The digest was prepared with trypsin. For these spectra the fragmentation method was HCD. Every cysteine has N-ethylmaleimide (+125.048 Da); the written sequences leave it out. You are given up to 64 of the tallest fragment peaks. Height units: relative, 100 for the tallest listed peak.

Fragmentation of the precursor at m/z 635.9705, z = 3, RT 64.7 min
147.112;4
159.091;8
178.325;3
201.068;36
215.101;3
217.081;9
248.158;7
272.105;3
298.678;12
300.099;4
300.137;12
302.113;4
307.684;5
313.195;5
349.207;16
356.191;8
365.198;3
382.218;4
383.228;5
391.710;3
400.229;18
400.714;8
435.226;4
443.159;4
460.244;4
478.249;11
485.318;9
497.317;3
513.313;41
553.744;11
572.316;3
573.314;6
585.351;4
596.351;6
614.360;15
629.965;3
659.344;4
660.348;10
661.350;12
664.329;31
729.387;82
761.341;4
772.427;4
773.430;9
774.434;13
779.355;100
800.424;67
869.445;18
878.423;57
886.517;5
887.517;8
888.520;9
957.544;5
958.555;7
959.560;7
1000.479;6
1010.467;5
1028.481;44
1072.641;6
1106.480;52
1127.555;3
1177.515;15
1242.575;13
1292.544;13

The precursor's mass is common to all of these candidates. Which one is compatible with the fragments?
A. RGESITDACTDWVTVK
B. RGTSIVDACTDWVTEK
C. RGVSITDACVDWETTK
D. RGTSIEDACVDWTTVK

Choice C (RGVSITDACVDWETTK).

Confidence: firm
Matched peaks: 147.112 [y1] | 159.091 [W immonium] | 215.101 [int(VD)] | 217.081 [int(TD)] | 248.158 [y2] | 272.105 [int(AC-CO)] | 298.678 [b6-H2O++] | 300.099 [int(AC)] | 302.113 [int(DW)] | 307.684 [b6++] | 313.195 [b3] | 349.207 [y3] | 356.191 [b7-H2O++] | 365.198 [b7++] | 382.218 [b4-H2O] | 391.710 [b8-H2O++] | 400.229 [b4] | 400.714 [b8++] | 443.159 [int(CVD)] | 460.244 [y4-H2O] | 478.249 [y4] | 485.318 [a5] | 513.313 [b5] | 553.744 [y8++] | 596.351 [b6-H2O] | 614.360 [b6] | 629.965 [p-H2O+++] | 664.329 [y5] | 729.387 [b7] | 761.341 [y6-H2O] | 779.355 [y6] | 800.424 [b8] | 878.423 [y7] | 1000.479 [a9] | 1010.467 [b9-H2O] | 1028.481 [b9] | 1106.480 [y8] | 1127.555 [b10] | 1177.515 [y9] | 1242.575 [b11] | 1292.544 [y10]
Likely co-fragmented peptide: TPLALLSPAASAR (2+), giving 383.228 [b4] | 572.316 [y6] | 659.344 [y7] | 772.427 [y8]